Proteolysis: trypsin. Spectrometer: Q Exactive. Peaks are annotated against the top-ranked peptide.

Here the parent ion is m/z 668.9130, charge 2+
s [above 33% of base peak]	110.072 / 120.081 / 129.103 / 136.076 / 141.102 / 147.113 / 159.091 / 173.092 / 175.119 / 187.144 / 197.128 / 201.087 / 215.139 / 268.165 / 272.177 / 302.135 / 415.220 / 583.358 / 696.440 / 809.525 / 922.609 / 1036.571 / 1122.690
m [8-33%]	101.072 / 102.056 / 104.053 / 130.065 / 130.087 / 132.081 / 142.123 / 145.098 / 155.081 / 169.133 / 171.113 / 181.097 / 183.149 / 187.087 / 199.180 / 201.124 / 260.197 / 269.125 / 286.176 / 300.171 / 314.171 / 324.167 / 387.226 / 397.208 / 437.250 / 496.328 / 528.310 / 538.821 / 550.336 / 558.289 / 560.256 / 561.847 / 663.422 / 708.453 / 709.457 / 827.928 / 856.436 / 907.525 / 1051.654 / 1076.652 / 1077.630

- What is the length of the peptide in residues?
  12 amino acid residues.

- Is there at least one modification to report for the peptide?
  No modification to report.

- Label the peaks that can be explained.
    147.113 y_1
  260.197 y_2
  496.328 y_4
  583.358 y_5
  696.440 y_6
  809.525 y_7
  922.609 y_8
  1051.654 y_9
  1122.690 y_10
  561.847 y_10 2+
  215.139 b_2
  286.176 b_3
  415.220 b_4
  1077.630 b_10
  129.103 y_1-H2O
  130.087 y_1-NH3
  197.128 b_2-H2O
  268.165 b_3-H2O
  397.208 b_4-H2O
  187.144 a_2
  387.226 a_4
  145.098 int. TA-CO
  155.081 int. TA-H2O
  173.092 int. TA
  201.087 int. AE
  201.124 int. LS
  302.135 int. TAE
  314.171 int. AEI
  324.167 int. SHV
  437.250 int. LSHV
  102.056 immonium E
  110.072 immonium H

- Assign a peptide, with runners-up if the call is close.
  LTAEILLSHVLK, almost certain

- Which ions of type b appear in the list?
  b2, b3, b4 and b10.

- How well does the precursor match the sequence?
  The error is -0.9 ppm, given a calculated m/z of 668.9136.

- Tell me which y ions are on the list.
  y1, y2, y4, y5, y6, y7, y8, y9 and y10.

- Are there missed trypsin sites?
  The peptide contains none.